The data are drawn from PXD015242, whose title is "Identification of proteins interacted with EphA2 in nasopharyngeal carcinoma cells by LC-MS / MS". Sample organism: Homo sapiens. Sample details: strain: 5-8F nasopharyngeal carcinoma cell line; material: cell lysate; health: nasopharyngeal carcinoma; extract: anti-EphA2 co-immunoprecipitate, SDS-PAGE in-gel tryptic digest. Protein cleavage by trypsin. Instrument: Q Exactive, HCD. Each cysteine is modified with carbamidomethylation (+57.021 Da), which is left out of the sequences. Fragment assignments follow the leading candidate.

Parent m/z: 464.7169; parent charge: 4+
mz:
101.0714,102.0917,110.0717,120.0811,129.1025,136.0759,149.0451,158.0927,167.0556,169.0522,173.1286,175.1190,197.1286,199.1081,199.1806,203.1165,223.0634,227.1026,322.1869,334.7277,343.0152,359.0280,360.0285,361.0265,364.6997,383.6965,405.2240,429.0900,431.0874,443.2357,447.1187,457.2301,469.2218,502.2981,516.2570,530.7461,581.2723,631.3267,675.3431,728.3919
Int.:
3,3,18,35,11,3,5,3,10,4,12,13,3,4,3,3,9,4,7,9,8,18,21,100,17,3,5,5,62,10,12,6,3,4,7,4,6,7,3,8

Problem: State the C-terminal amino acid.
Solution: R, arginine.

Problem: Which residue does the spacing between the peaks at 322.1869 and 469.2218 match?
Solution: A gap of 147.0349 fits methionine (M) with oxidation, residue mass 147.0354.

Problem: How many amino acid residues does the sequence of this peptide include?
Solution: 14 residues in total.

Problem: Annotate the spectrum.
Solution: 175.1190 [y1], 322.1869 [y2], 469.2218 [y3], 675.3431 [b5], 457.2301 [b7++], 530.7461 [b8++], 581.2723 [b9++], 158.0927 [y1-NH3], 405.2240 [a3], 110.0717 [imm(H)], 120.0811 [imm(F)]

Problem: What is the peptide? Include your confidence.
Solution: FERLETHM[Oxidation]TPEM[Oxidation]FR [99%]

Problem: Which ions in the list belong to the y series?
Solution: y1, y2 and y3.

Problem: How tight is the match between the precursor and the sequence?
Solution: Calculated m/z 464.7171 implies an error of -0.4 ppm.

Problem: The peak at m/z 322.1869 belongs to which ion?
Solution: m/z 322.1869 is assigned as y2, that is, the last 2 residues (FR), charge 1+.